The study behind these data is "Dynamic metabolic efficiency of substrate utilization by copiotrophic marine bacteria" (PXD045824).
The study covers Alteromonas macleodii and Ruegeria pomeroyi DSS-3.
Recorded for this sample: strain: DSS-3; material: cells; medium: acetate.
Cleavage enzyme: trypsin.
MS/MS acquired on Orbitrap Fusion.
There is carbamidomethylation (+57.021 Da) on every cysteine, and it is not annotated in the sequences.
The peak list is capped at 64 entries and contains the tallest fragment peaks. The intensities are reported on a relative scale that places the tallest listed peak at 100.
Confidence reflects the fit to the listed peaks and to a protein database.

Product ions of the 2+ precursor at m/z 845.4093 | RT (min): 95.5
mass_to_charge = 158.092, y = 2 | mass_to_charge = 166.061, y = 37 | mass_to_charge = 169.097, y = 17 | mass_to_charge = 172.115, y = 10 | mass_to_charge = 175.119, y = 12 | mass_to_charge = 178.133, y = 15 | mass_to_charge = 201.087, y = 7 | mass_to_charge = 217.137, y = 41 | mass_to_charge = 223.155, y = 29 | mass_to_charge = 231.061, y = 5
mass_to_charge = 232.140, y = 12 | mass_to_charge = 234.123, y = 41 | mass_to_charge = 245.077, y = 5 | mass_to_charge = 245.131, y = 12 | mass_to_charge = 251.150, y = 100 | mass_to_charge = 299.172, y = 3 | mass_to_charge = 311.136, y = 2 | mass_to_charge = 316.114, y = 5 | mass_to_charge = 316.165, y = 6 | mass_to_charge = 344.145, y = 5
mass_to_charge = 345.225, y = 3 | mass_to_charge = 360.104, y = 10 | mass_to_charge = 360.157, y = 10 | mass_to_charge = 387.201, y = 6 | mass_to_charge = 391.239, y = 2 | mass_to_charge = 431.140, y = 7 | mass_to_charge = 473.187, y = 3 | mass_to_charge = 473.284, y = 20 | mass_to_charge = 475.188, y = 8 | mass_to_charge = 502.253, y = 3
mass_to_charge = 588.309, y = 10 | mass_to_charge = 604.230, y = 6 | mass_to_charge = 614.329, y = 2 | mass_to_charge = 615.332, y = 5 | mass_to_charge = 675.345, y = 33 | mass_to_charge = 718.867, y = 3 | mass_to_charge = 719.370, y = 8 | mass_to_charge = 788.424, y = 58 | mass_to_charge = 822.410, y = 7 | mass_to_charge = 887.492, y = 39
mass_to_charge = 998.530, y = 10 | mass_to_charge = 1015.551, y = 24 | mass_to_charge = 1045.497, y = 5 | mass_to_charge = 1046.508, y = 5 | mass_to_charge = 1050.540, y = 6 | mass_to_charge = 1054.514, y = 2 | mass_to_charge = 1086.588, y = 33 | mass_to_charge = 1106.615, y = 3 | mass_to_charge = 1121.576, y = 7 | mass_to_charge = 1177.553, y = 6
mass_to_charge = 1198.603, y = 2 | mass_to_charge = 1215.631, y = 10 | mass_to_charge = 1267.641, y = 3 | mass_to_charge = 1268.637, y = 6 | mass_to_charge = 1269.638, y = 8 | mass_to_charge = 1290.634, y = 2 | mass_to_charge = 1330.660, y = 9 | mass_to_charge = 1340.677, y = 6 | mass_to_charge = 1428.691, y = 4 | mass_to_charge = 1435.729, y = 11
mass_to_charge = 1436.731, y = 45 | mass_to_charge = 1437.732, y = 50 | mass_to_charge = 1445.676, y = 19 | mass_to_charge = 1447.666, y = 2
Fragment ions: 158.092 y(1)-NH3+; 175.119 y(1)+; 201.087 int(EA); 217.137 a(2)+; 231.061 int(DD); 232.140 y(2)+; 245.077 int(DE); 245.131 b(2)+; 299.172 int(AQV); 316.114 int(DEA); 344.145 int(LDD); 345.225 y(3)+; 360.104 int(DDE); 360.157 b(3)+; 431.140 int(DDEA); 473.187 int(LDDE); 473.284 y(4)+; 475.188 b(4)+; 588.309 y(5)+; 604.230 b(5)+; 675.345 y(6)+; 788.424 y(7)+; 887.492 y(8)+; 998.530 y(9)-NH3+; 1015.551 y(9)+; 1086.588 y(10)+; 1198.603 y(11)-NH3+; 1215.631 y(11)+; 1330.660 y(12)+; 1445.676 y(13)+
Sequence: MLDDEAQVLSDQIGR - very high
Molecular formula: C69H116N20O27S | Precursor error: +0.1 ppm | Intensity explained: 48% | Backbone bonds with an ion: 13 of 14 | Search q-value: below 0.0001